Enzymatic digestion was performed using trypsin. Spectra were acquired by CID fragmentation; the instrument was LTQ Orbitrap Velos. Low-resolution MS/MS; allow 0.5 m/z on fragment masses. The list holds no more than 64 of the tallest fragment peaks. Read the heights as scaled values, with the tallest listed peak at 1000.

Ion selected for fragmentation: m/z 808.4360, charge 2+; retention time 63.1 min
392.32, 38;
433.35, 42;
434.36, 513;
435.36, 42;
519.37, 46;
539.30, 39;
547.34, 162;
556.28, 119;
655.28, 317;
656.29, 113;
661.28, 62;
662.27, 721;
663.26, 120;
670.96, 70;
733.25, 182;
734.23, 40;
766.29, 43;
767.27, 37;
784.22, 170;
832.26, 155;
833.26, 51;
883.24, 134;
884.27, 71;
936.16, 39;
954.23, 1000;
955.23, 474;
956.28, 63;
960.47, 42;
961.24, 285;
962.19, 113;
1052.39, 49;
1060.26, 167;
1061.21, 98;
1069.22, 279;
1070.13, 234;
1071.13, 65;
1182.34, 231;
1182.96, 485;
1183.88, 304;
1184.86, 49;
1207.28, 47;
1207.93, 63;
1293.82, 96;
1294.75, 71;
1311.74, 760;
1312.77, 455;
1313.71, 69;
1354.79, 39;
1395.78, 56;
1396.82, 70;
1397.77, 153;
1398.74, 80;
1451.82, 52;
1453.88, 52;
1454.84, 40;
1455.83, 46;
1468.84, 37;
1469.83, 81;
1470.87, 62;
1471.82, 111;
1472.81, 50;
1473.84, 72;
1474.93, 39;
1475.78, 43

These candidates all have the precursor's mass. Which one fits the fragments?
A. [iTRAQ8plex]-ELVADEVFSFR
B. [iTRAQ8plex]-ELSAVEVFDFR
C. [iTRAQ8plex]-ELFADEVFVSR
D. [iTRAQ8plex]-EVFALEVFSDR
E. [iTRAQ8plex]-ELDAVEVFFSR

[iTRAQ8plex]-ELDAVEVFFSR, option E.

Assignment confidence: 0.99
Identified fragments:
b1	434.36
b1 M+1	435.36
a2	519.37
b2	547.34
y4	556.28
y5	655.28
y5 M+1	656.29
b3	662.27
b3 M+1	663.26
b4	733.25
b4 M+1	734.23
y6-18	766.29
y6	784.22
b5	832.26
b5 M+1	833.26
y7	883.24
y7 M+1	884.27
y8	954.23
y8 M+1	955.23
b6	961.24
b6 M+1	962.19
y9-17	1052.39
b7	1060.26
b7 M+1	1061.21
y9	1069.22
y9 M+1	1070.13
y10	1182.34